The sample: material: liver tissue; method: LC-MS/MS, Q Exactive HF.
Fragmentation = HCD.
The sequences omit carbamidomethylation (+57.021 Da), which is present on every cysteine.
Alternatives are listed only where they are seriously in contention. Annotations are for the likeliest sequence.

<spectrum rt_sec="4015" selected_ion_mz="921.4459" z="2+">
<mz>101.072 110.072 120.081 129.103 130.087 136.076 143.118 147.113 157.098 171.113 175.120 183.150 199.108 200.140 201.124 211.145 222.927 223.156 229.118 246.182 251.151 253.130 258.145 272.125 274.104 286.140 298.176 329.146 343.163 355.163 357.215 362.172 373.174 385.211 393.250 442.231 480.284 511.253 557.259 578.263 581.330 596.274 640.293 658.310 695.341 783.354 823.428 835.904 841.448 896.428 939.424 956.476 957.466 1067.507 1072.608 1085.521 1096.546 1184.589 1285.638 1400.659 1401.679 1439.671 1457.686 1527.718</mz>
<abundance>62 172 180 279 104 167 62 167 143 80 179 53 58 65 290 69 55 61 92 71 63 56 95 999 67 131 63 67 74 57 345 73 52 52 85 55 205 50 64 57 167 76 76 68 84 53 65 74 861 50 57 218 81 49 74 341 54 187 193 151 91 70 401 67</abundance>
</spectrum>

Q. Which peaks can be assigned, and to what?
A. {"y1 +K": 147.113, "y2 +V": 246.182, "y3 +F": 393.250, "y4 +S": 480.284, "y5 +T": 581.330, "y7 +PY": 841.448, "y8 +D": 956.476, "y9 +E": 1085.521, "y10 +V": 1184.589, "y11 +T": 1285.638, "y12 +D": 1400.659, "y13 +G": 1457.686, "b2 +VG": 157.098, "b3 +D": 272.125, "b4 +I": 385.211, "b5 +G": 442.231, "b6 +D": 557.259, "b7 +T": 658.310, "y1-NH3": 130.087, "y9-H2O": 1067.507, "y13-H2O": 1439.671, "b7-H2O": 640.293, "a2": 129.103, "a4": 357.215, "int IG-CO": 143.118, "int IG": 171.113, "int TV": 201.124, "int DI": 229.118, "int GDT": 274.104, "int GDI": 286.140, "int GDIG": 343.163, "int PYT": 362.172, "int GDTV": 373.174, "int PYTSF": 596.274, "int PYTSFV": 695.341, "immonium F": 120.081, "immonium Y": 136.076}

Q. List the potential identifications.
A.
#1 VGDIGDTVEDPYTSFVK - firm, 99%

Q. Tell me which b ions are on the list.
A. b2, b3, b4, b5, b6 and b7.